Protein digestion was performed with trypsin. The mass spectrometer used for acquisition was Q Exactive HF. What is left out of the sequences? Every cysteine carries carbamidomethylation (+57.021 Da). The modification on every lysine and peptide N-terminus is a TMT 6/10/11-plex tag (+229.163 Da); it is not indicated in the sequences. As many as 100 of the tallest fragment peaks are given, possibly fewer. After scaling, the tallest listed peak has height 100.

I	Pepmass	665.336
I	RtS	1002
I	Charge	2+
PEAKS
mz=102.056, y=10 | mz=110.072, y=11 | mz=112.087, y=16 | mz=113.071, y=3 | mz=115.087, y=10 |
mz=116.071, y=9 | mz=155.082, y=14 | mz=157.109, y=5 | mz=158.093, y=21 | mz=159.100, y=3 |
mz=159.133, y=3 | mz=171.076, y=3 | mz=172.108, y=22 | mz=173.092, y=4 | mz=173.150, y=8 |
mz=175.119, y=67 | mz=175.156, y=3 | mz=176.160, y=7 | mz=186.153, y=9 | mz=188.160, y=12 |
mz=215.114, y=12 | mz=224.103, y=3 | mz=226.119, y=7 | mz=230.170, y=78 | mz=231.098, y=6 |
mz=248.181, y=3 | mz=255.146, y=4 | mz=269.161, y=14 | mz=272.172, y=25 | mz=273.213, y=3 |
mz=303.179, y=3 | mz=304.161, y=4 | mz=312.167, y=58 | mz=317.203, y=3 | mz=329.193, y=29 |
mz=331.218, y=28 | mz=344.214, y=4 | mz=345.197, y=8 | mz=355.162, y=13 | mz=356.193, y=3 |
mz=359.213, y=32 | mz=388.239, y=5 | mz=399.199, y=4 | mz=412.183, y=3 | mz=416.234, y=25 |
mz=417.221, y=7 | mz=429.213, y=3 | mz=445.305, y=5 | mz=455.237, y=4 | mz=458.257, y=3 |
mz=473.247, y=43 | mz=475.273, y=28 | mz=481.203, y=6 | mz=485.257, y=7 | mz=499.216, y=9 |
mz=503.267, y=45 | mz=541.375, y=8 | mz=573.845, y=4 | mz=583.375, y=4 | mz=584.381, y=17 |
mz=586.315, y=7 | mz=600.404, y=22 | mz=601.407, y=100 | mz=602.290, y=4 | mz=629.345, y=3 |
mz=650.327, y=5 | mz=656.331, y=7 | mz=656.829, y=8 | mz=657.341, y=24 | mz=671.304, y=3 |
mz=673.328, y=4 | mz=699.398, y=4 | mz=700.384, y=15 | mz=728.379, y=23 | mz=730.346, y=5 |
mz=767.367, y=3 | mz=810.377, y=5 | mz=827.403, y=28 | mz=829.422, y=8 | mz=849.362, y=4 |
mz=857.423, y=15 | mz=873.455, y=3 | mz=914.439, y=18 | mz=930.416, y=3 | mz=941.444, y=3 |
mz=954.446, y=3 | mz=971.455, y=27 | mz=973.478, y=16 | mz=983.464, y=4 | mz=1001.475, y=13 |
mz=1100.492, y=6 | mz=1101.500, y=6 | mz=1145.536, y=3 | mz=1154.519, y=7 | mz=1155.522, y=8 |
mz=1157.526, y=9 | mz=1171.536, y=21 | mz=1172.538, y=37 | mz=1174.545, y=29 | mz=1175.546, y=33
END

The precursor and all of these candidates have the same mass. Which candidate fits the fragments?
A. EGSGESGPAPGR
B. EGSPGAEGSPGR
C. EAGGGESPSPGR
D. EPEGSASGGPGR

(B)
Matched ions (b and y): 9 for A, 16 for B, 7 for C and 5 for D.

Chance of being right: 0.99
Assignments: 230.170 cleaved tag | 175.119 y1 | 312.167 y3-NH3 | 503.267 b3 | 473.247 y5 | 359.213 b1 | 329.193 y3 | 331.218 a1 | 475.273 a3 | 827.403 y9 | 971.455 y11 | 416.234 b2 | 657.341 b5 | 728.379 b6 | 158.093 y1-NH3 | 914.439 b8 | 112.087 R-NH3 immonium | 973.478 a9 | 857.423 b7 | 700.384 a6 | 155.082 internal-PG | 1001.475 b9 | 355.162 internal-PGAE | 215.114 y2-NH3 | 102.056 E immonium | 499.216 internal-PGAEGS | 829.422 a7 | 656.829 prec-H2O(2+) 13C | 226.119 internal-PGA | 485.257 b3-H2O | 656.331 prec-H2O(2+) | 388.239 a2 | 730.346 y8 | 810.377 y9-NH3 | 157.109 y1-H2O | 983.464 b9-H2O | 455.237 y5-H2O | 602.290 y6 | 673.328 y7 | 399.199 y4-NH3 | 412.183 internal-PGAEG | 629.345 a5